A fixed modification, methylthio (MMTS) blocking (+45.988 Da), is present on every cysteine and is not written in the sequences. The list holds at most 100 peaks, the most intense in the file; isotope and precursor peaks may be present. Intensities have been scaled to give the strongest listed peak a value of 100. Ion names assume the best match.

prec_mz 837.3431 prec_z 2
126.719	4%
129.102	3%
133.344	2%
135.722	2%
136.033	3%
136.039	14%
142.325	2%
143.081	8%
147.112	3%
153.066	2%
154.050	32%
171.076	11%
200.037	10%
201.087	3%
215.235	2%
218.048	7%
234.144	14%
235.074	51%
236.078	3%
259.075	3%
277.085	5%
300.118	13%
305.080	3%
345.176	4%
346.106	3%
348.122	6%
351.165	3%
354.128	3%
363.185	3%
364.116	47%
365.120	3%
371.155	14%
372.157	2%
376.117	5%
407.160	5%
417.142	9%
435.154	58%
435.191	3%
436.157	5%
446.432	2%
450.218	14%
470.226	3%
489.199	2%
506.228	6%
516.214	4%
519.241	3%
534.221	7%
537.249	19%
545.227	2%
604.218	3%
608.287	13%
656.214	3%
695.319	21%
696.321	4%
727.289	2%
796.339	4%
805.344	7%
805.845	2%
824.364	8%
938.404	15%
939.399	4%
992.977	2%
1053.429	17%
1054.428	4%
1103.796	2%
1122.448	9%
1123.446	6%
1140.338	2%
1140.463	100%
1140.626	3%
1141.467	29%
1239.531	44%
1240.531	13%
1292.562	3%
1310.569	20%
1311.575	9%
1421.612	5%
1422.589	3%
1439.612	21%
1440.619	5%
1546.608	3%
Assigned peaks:
129.102  y1-18
147.112  y1
171.076  b2-64
201.087  int EA
234.144  y2
235.074  b2
236.078  b2 M+1
259.075  int M(ox)E-18
277.085  int M(ox)E
300.118  b3-64
345.176  y3-18
346.106  b3-18
348.122  int M(ox)EA
363.185  y3
364.116  b3
365.120  b3 M+1
371.155  b4-64
372.157  b4-64 M+1
407.160  a4
417.142  b4-18
435.154  b4
436.157  b4 M+1
450.218  y4
470.226  b5-64
506.228  a5
516.214  b5-18
519.241  y5-18
534.221  b5
537.249  y5
608.287  y6
695.319  y7
696.321  y7 M+1
805.344  parent-64^2+
805.845  parent-64^2+ M+1
824.364  y8
938.404  y9
939.399  y9 M+1
1053.429  y10
1054.428  y10 M+1
1122.448  y11-18
1123.446  y11-18 M+1
1140.463  y11
1141.467  y11 M+1
1239.531  y12
1240.531  y12 M+1
1292.562  y13-18
1310.569  y13
1311.575  y13 M+1
1421.612  y14-18
1422.589  y14-17
1439.612  y14
1440.619  y14 M+1
Proposed peptide: SM(ox)EAVSDNESASSESK
Match probability: 99%
Modified residues: oxidation on M2
Chemical formula: C63H104N18O33S
Calculated mass: 1672.6734 Da
Precursor mass error: -1.0 ppm
Intensity explained: 84%
Protein match: C2H2-type domain-containing protein (AXG93_2294s1380, A0A176WEI8)
Residues: 142-157
Taxon: Marchantia polymorpha
Precursor neutral mass: 1672.672 Da

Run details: The sample derives from Marchantia polymorpha. Digestion was done with trypsin. Instrument used: Orbitrap Exploris 480. Fragmentation used: HCD.